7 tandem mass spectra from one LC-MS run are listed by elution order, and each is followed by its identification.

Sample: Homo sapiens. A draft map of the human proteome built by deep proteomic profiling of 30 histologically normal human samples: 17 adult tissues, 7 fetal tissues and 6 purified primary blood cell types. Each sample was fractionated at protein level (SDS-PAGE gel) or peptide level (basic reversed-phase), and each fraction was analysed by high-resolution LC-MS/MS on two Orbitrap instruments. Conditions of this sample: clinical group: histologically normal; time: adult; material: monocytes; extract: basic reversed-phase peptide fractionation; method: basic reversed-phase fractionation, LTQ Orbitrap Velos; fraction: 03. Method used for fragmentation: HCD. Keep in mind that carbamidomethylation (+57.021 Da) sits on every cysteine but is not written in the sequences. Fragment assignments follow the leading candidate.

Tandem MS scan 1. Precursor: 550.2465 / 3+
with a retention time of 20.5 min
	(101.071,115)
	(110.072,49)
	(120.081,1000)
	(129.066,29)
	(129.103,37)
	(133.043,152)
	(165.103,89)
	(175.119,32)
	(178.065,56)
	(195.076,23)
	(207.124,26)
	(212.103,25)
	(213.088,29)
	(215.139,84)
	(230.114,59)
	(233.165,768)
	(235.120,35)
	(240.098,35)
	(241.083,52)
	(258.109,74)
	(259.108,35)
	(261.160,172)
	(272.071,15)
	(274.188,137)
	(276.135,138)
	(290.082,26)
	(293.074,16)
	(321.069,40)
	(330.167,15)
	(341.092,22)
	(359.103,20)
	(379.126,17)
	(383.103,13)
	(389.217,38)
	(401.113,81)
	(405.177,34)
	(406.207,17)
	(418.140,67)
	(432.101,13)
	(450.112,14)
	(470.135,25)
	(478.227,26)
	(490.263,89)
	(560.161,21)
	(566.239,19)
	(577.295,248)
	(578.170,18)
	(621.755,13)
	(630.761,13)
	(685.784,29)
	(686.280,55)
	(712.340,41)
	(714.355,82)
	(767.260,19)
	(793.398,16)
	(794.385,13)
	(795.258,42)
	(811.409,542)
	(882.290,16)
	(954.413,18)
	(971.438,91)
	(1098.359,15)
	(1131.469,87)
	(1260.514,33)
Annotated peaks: 274.188 y2 +RV, 490.263 y4 +TD, 577.295 y5 +S, 714.355 y6 +H, 811.409 y7 +P, 406.207 y7++, 971.438 y8 +C, 1131.469 y9 +C, 566.239 y9++, 261.160 b2 +LF, 389.217 b3 +Q, 1260.514 b10, 630.761 b10++, 793.398 y7-H2O, 794.385 y7-NH3, 954.413 y8-NH3, 685.784 y11-H2O++, 686.280 y11-NH3++, 621.755 b10-H2O++, 233.165 a2, 207.124 int. PH-CO, 230.114 int. QE-CO, 235.120 int. PH, 240.098 int. QE-H2O, 258.109 int. QE, 272.071 int. EC-H2O, 276.135 int. FQ, 290.082 int. EC, 293.074 int. CC-CO, 321.069 int. CC, 405.177 int. FQE, 418.140 int. QEC, 432.101 int. ECC-H2O, 450.112 int. ECC, 578.170 int. QECC, 101.071 immonium Q, 110.072 immonium H, 120.081 immonium F, 133.043 immonium C(cam)
Putative IDs:
1. LFQECCPHSTDRV (99%)
Formula: C68H105N21O23S2
Species: Homo sapiens

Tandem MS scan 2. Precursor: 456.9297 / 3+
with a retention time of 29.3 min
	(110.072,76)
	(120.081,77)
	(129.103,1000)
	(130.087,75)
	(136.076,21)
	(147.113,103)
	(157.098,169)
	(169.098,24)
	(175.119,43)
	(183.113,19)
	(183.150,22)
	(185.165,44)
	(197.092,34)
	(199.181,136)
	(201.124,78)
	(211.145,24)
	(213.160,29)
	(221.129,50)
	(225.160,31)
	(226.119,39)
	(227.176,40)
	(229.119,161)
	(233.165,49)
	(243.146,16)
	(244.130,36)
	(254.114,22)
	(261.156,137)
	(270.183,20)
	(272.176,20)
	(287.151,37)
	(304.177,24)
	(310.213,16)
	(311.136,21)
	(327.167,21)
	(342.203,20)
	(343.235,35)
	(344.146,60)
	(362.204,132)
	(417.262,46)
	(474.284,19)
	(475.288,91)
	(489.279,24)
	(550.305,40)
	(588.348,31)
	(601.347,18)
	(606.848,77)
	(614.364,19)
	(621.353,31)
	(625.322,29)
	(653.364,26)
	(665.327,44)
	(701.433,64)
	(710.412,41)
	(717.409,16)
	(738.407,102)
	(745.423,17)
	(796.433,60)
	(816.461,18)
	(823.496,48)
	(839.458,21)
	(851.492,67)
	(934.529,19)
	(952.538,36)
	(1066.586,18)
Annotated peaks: 147.113 y1 +K, 261.156 y2 +N, 362.204 y3 +T, 475.288 y4 +L, 796.433 y7 +PSH, 952.538 y8 +R, 550.305 y9++ +F, 606.848 y10++ +L, 157.098 b1 +(carb)-I, 270.183 b2 +L, 130.087 y1-NH3, 243.146 y2-H2O, 244.130 y2-NH3, 934.529 y8-H2O, 129.103 a1, 304.177 int. FR, 417.262 int. LFR, 110.072 immonium H, 120.081 immonium F
Putative IDs:
1. (carb)-ILFRPSHLTNK (99%)
Formula: C62H101N19O16
Species: Homo sapiens

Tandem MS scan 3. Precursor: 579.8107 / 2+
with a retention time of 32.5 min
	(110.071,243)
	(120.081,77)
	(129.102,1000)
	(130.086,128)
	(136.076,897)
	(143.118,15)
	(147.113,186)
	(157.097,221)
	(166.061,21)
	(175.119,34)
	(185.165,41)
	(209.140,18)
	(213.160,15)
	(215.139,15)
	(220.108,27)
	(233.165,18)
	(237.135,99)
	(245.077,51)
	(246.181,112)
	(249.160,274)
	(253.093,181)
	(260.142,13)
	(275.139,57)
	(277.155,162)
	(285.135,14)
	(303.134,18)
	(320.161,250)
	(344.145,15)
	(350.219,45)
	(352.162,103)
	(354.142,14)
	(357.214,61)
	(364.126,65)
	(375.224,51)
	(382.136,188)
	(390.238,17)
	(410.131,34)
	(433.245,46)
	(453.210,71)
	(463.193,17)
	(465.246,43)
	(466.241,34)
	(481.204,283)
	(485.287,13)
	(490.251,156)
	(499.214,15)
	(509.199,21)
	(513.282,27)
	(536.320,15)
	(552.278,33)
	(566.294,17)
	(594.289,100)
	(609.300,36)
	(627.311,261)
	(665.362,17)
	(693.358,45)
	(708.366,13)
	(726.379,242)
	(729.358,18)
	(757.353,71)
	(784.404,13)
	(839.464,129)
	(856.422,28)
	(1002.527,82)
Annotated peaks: 147.113 y1 +K, 246.181 y2 +V, 375.224 y3 +E, 490.251 y4 +D, 627.311 y5 +H, 726.379 y6 +V, 839.464 y7 +I, 1002.527 y8 +Y, 157.097 b1 +(carb)-I, 320.161 b2 +Y, 433.245 b3 +I, 784.404 b6 +VHD, 130.086 y1-NH3, 357.214 y3-H2O, 609.300 y5-H2O, 708.366 y6-H2O, 129.102 a1, 185.165 int. IV-CO, 209.140 int. VH-CO, 213.160 int. IV, 237.135 int. VH, 245.077 int. DE, 249.160 int. YI-CO, 253.093 int. HD, 277.155 int. YI, 344.145 int. DEV, 350.219 int. IVH, 352.162 int. VHD, 364.126 int. HDE-H2O, 382.136 int. HDE, 465.246 int. IVHD, 481.204 int. VHDE, 513.282 int. YIVH, 110.071 immonium H, 136.076 immonium Y
Putative IDs:
1. (carb)-IYIVHDEVK (99%)
Formula: C53H83N13O16
Species: Homo sapiens

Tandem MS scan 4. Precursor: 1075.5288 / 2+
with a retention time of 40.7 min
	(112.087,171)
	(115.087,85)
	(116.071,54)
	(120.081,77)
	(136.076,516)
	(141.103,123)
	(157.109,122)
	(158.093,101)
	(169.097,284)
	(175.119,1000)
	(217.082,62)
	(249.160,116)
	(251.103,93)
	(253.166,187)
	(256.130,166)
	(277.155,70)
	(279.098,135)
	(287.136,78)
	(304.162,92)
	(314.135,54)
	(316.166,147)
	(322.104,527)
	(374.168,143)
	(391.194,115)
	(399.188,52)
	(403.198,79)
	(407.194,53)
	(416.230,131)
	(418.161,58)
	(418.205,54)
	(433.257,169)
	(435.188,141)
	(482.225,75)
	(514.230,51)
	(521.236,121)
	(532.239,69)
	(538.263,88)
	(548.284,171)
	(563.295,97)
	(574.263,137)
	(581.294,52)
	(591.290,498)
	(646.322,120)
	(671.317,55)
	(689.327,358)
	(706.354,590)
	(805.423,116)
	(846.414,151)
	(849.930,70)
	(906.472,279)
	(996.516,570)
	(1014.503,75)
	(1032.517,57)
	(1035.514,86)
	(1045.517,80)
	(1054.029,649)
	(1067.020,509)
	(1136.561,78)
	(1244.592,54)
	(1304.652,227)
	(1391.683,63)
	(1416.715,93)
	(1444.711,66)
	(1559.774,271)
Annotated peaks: 175.119 y1 +R, 304.162 y2 +E, 391.194 y3 +S, 538.263 y4 +F, 706.354 y6 +PA, 805.423 y7 +V, 906.472 y8 +T, 1035.514 y9 +E, 1136.561 y10 +T, 1304.652 y12 +PA, 1391.683 y13 +S, 1559.774 y15 +PA, 996.516 y18++ +YIR, 322.104 b2 +(carb)-DY, 435.188 b3 +I, 591.290 b4 +R, 846.414 b7 +PAS, 1014.503 b9 +PA, 1244.592 b11 +TE, 1444.711 b13 +TV, 157.109 y1-H2O, 158.093 y1-NH3, 287.136 y2-NH3, 374.168 y3-NH3, 521.236 y4-NH3, 689.327 y6-NH3, 849.930 y16-NH3++, 574.263 b4-NH3, 671.317 b5-NH3, 407.194 a3, 563.295 a4, 1416.715 a13, 1067.020 precursor-NH3++, 141.103 int. PA-CO, 169.097 int. PA, 217.082 int. SE, 249.160 int. YI-CO, 256.130 int. PAS, 277.155 int. YI, 316.166 int. PAF, 399.188 int. PATE, 403.198 int. PAFS, 433.257 int. YIR, 532.239 int. PAFSE, 112.087 immonium R-NH3, 120.081 immonium F, 136.076 immonium Y
Putative IDs:
1. (carb)-DYIRPASPATETVPAFSER (99%)
Formula: C94H144N26O32
Species: Homo sapiens

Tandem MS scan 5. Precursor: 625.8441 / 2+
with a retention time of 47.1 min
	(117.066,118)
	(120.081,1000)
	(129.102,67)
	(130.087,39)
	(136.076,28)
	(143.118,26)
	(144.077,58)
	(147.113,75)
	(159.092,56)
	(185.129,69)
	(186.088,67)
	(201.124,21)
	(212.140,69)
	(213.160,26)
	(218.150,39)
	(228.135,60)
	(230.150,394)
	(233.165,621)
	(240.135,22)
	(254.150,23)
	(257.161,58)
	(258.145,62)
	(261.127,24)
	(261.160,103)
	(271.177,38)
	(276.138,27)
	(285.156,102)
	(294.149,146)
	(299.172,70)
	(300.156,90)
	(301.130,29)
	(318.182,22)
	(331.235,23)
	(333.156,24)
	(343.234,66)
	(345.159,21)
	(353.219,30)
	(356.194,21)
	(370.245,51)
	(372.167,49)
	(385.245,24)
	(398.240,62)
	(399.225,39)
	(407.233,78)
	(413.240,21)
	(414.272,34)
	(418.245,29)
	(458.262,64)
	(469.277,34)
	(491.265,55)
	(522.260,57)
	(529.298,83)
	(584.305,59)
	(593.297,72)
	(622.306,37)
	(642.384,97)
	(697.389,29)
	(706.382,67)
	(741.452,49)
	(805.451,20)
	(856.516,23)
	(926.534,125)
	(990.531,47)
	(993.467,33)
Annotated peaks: 147.113 y1 +K, 294.149 y2 +M(ox), 407.233 y3 +I, 522.260 y4 +D, 593.297 y5 +A, 706.382 y6 +L, 805.451 y7 +V, 990.531 y10 +GGA, 261.160 b2 +FL, 318.182 b3 +G, 129.102 y1-H2O, 130.087 y1-NH3, 230.150 y2-CH4SO, 276.138 y2-H2O, 343.234 y3-CH4SO, 458.262 y4-CH4SO, 529.298 y5-CH4SO, 642.384 y6-CH4SO, 741.452 y7-CH4SO, 926.534 y10-CH4SO, 233.165 a2, 185.129 int. LA, 186.088 int. GGA, 213.160 int. VL, 228.135 int. LGG, 261.127 int. IM(ox), 285.156 int. GGAV, 299.172 int. LGGA, 300.156 int. LAD, 399.225 int. VLAD, 413.240 int. LADI, 120.081 immonium F
Putative IDs:
1. FLGGAVLADIM(ox)K (99%)
Formula: C57H95N13O16S
Species: Homo sapiens

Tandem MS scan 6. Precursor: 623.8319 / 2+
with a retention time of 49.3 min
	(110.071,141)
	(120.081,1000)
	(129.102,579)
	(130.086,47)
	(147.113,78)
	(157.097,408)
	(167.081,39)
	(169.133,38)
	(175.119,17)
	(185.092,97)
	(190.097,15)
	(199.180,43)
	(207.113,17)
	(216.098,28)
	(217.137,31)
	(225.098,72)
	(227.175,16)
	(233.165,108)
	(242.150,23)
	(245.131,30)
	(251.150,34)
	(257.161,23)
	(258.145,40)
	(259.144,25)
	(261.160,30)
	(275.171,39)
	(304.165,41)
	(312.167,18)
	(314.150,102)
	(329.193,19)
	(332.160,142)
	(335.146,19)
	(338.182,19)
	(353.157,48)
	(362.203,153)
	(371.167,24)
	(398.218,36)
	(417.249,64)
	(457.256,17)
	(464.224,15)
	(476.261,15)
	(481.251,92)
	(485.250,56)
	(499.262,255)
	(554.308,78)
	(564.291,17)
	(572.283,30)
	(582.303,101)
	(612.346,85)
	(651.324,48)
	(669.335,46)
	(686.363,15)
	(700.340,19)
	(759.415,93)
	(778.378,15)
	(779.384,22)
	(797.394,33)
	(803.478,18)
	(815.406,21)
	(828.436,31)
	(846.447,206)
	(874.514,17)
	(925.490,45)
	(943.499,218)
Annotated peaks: 147.113 y1 +K, 275.171 y2 +Q, 362.203 y3 +S, 499.262 y4 +H, 612.346 y5 +I, 759.415 y6 +F, 846.447 y7 +S, 943.499 y8 +P, 157.097 b1 +(carb)-L, 304.165 b2 +F, 130.086 y1-NH3, 257.161 y2-H2O, 258.145 y2-NH3, 481.251 y4-H2O, 828.436 y7-H2O, 925.490 y8-H2O, 129.102 a1, 167.081 int. PS-H2O, 185.092 int. PS, 216.098 int. SQ, 225.098 int. HS, 233.165 int. FI-CO, 245.131 int. FP, 251.150 int. IH, 261.160 int. FI, 314.150 int. FPS-H2O, 332.160 int. FPS, 335.146 int. HSQ-H2O, 338.182 int. IHS, 353.157 int. HSQ, 398.218 int. FIH, 485.250 int. SFIH, 582.303 int. PSFIH, 669.335 int. PSFIHS, 110.071 immonium H, 120.081 immonium F
Putative IDs:
1. (carb)-LFPSFIHSQK (99%)
Formula: C59H87N15O15
Species: Homo sapiens

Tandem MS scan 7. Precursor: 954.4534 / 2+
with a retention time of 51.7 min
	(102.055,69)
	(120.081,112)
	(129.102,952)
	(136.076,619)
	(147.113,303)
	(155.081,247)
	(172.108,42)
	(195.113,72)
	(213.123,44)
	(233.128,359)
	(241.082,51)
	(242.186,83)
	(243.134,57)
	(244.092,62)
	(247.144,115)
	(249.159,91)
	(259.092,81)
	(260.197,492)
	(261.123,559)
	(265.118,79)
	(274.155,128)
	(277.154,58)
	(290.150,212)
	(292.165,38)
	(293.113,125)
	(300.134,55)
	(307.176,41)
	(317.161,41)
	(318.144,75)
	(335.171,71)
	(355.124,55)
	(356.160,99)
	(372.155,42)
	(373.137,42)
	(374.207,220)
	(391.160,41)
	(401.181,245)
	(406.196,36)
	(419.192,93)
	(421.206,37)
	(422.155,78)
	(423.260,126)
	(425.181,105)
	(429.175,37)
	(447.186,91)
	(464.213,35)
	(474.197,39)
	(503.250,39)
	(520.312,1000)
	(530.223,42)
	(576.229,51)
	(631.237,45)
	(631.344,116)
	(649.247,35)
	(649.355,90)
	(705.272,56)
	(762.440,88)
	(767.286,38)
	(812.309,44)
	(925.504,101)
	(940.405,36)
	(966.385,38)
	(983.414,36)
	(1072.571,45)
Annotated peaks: 147.113 y1 +K, 260.197 y2 +L, 423.260 y3 +Y, 520.312 y4 +P, 649.355 y5 +E, 762.440 y6 +L, 925.504 y7 +Y, 1072.571 y8 +F, 172.108 b1 +(carb)-K, 335.171 b2 +Y, 464.213 b3 +E, 983.414 b7, 129.102 y1-H2O, 242.186 y2-H2O, 631.344 y5-H2O, 317.161 b2-H2O, 318.144 b2-NH3, 447.186 b3-NH3, 576.229 b4-NH3, 705.272 b5-NH3, 966.385 b7-NH3, 307.176 a2, 233.128 int. PY-CO, 241.082 int. EE-H2O, 243.134 int. LE, 244.092 int. EN, 249.159 int. YL-CO, 259.092 int. EE, 261.123 int. PY, 265.118 int. YE-CO, 277.154 int. YL, 293.113 int. YE, 355.124 int. EEN-H2O, 373.137 int. EEN, 374.207 int. PYL, 391.160 int. ENF, 406.196 int. YLE, 422.155 int. YEE, 425.181 int. NFY, 503.250 int. YLEP, 102.055 immonium E, 120.081 immonium F, 136.076 immonium Y
Putative IDs:
1. (carb)-KYEEENFYLEPYLK (99%)
Formula: C90H126N18O28
Species: Homo sapiens